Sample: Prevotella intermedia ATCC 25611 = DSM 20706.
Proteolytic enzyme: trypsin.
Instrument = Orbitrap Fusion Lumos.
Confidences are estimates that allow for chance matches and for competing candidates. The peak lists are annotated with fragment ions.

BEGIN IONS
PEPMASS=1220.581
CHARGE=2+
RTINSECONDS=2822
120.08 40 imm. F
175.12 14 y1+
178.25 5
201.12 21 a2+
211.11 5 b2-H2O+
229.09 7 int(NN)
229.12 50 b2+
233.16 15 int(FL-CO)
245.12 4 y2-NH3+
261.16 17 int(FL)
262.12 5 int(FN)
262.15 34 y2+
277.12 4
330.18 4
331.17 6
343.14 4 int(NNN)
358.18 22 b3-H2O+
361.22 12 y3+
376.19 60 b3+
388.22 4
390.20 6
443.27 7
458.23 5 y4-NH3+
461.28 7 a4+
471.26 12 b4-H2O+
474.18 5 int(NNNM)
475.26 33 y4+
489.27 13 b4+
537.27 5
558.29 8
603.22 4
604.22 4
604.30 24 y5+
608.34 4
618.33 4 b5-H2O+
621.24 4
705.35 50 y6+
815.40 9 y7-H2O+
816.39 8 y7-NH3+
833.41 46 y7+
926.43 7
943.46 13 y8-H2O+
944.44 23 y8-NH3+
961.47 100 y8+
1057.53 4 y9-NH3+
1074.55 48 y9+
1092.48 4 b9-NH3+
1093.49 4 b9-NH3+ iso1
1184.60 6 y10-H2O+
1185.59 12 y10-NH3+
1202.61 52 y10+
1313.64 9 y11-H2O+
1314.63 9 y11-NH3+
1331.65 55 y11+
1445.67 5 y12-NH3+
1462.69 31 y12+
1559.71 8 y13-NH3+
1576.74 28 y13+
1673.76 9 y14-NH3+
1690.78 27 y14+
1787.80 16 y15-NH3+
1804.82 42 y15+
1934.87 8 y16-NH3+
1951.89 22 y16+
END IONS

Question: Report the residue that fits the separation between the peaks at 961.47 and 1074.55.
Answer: The residue matching the gap of 113.08 is leucine or isoleucine (L/I), residue mass 113.08.

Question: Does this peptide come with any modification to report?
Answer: None to report.

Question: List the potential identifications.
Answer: EVFLFNNNMEQIQQTENVSR
Match probability: 99%
Could also be: n/a

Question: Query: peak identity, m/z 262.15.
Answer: m/z 262.15 is assigned as y2+, that is, the last 2 residues (SR), charge 1+.

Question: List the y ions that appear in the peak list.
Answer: y1, y2, y3, y4, y5, y6, y7, y8, y9, y10, y11, y12, y13, y14, y15 and y16.